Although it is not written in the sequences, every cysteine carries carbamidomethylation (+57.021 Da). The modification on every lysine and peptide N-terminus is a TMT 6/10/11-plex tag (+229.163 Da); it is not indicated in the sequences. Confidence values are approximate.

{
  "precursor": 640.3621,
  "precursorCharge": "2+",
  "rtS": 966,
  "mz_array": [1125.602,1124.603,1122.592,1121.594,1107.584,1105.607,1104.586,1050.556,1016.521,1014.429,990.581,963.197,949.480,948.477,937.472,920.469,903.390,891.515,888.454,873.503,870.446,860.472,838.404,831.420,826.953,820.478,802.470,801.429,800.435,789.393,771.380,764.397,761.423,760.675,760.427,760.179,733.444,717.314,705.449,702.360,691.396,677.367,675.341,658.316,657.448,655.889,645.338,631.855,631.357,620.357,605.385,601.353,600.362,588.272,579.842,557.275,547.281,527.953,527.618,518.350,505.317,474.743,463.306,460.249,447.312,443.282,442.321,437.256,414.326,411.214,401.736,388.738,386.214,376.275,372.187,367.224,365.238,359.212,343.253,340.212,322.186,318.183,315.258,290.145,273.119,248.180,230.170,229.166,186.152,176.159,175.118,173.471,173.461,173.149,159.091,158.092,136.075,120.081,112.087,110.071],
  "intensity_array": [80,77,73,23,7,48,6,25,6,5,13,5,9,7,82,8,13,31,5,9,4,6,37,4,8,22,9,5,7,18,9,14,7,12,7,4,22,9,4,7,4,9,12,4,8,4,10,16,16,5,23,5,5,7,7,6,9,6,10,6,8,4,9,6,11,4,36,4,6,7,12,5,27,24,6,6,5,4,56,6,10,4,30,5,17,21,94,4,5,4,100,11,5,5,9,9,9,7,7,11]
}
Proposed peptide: IVYQSAVDR (prob. 99%)
PTMs: only the fixed ones
Elemental formula: C54[13C]4H95N14[15N]O17
Calculated mass: 1278.7135 Da
Bond coverage: 8 of 8
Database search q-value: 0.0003
Protein's organism: Chaetomium thermophilum
Order taken from the database: none
Peaks accounted for:
- 175.118: y1+ +R
- 290.145: y2+ +D
- 460.249: y4+ +AV
- 547.281: y5+ +S
- 675.341: y6+ +Q
- 838.404: y7+ +Y
- 937.472: y8+ +V
- 343.253: b1+ +I
- 442.321: b2+ +V
- 605.385: b3+ +Y
- 733.444: b4+ +Q
- 820.478: b5+ +S
- 891.515: b6+ +A
- 990.581: b7+ +V
- 1105.607: b8+ +D
- 158.092: y1-NH3+
- 273.119: y2-NH3+
- 372.187: y3-NH3+
- 658.316: y6-NH3+
- 802.470: b5-H2O+
- 873.503: b6-H2O+
- 315.258: a1+
- 414.326: a2+
- 705.449: a4+
- 631.357: prec-H2O++
- 631.855: prec-NH3++
- 112.087: immonium R-NH3
- 136.075: immonium Y
- 230.170: whole tag

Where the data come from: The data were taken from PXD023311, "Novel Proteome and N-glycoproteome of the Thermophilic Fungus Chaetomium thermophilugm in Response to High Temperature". The sample was prepared from Thermochaetoides thermophila. Sample conditions: strain: CGMCC 3.17990; material: mycelium; medium: CCM medium; time: 3 days growth; temperature: 30, 50 and 55 °C mixed in one TMT set; fraction: 7. Proteolytic enzyme: trypsin. Precursors were fragmented using HCD; instrument: Q Exactive Plus.